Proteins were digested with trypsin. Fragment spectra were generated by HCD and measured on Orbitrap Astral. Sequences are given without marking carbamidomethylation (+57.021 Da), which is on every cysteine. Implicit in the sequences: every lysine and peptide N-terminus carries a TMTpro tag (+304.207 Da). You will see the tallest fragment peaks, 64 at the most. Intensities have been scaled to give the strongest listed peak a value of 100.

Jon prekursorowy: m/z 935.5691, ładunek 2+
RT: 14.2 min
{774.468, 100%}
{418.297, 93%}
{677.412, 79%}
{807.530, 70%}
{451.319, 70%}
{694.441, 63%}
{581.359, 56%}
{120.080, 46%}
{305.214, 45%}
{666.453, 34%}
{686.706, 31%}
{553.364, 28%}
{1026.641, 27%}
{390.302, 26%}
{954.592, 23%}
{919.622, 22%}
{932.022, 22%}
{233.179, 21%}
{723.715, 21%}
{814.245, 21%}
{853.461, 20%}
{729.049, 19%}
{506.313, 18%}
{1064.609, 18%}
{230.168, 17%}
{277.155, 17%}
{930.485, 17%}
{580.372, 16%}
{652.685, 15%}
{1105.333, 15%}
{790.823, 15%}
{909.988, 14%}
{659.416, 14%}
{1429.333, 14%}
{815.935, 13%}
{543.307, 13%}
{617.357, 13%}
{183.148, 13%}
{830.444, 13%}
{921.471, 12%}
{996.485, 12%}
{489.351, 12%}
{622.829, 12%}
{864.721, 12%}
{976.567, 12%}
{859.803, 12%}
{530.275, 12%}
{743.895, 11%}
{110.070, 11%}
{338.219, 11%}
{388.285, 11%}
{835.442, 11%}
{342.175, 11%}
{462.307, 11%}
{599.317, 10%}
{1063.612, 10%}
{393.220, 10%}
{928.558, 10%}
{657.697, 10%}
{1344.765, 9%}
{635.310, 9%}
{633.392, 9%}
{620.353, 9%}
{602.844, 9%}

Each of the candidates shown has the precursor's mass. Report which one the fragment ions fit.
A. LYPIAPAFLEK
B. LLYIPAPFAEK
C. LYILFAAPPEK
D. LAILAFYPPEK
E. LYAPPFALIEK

The peptide is LYILFAAPPEK (C).

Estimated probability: 99%
Labelled peaks:
  774.47 y4
  418.30 b1
  677.41 y3
  807.53 b4
  451.32 y1
  694.44 b3
  581.36 b2
  120.08 Imm-F
  305.21 tag ion
  666.45 a3
  553.36 a2
  390.30 a1
  954.59 b5
  277.16 internal YI
  1063.61 y7